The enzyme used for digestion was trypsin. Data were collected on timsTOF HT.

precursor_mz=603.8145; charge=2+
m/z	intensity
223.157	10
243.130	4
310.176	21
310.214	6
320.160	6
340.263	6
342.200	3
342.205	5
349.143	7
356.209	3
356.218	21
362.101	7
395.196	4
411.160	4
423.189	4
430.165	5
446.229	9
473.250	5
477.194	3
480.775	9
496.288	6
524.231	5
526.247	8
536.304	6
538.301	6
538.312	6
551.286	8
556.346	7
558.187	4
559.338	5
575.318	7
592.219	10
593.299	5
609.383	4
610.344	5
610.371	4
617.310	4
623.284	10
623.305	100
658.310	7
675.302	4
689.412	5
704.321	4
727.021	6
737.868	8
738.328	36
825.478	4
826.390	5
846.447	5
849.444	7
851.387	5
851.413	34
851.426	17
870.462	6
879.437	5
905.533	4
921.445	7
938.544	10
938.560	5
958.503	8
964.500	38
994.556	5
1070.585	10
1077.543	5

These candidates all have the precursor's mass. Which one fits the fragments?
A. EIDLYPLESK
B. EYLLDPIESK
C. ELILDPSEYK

C
Matched b and y ions: 2 for A, 0 for B and 8 for C.

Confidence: 99%
Fragment annotation:
  243.130 b2
  310.176 y2
  342.200 internal-ILD
  356.218 b3
  477.194 internal-PSEY
  526.247 y4
  623.305 y5
  738.328 y6
  851.413 y7
  879.437 b8-18
  964.500 y8